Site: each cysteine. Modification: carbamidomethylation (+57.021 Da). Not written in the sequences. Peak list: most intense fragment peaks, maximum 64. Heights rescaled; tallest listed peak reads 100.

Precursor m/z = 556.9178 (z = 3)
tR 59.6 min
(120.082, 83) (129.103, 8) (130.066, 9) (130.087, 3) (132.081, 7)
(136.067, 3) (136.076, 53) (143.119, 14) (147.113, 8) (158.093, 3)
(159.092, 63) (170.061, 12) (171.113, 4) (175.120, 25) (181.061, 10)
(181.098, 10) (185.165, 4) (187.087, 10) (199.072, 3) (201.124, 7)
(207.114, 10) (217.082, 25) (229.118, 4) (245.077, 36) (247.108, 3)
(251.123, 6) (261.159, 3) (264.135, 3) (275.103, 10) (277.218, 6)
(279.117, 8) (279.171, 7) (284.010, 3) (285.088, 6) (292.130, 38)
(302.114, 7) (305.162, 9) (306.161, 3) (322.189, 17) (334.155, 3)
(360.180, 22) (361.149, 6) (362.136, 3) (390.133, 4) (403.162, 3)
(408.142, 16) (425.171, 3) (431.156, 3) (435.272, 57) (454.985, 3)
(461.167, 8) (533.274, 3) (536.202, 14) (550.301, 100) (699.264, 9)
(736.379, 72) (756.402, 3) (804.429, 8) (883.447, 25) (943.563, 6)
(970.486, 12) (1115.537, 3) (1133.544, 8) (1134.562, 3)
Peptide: DEYQYSFWDLFR
Probability correct: 99%
Elemental formula: C80H101N17O23
Monoisotopic mass: 1667.7256 Da
Error: +3.6 ppm
Bonds covered: 10 of 11
Source protein: Solute carrier family 2, facilitated glucose transporter member 12 (SLC2A12, Q8TD20)
Position in protein: 259-270
Taxon: Homo sapiens
Measured neutral mass: 1667.732 Da
Order not shown by the fragments: D1-E2
Fragment matches:
550.301 y4
120.082 imm F
736.379 y5
159.092 imm W
435.272 y3
136.076 imm Y
292.130 int. YQ
245.077 b2
175.120 y1
883.447 y6
217.082 a2
360.180 y5-NH3++
322.189 y2
408.142 b3
536.202 b4
970.486 y7
699.264 b5
305.162 y2-NH3
1133.544 y8
201.124 int. DL-CO
302.114 int. WD
229.118 int. DL
390.133 b3-H2O
261.159 int. LF
306.161 int. FW-CO
533.274 y4-NH3
158.093 y1-NH3
264.135 int. YQ-CO
1115.537 y8-H2O
334.155 int. FW

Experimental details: Biological source: Homo sapiens. The protein sample was treated with trypsin for digestion. Which fragmentation method? HCD.